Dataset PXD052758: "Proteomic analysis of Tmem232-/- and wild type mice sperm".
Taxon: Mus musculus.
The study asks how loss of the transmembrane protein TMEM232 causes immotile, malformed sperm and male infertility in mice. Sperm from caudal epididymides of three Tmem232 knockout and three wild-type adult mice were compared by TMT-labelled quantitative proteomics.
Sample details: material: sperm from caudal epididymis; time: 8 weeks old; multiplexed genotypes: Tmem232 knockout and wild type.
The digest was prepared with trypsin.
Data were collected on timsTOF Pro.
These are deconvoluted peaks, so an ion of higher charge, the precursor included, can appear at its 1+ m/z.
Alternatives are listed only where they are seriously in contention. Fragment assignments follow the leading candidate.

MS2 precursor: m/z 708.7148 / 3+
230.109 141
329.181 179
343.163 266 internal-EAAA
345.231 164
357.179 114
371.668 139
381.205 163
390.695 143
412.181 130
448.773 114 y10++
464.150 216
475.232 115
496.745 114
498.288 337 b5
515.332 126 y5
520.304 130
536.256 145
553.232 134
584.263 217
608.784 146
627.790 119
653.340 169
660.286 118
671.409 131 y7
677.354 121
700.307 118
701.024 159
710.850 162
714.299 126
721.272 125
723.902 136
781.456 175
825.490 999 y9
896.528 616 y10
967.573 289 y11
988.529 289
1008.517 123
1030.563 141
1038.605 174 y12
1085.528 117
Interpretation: AVLDVAETGTEAAAAT(-h2o)GVIGGIR
Estimated confidence: 40%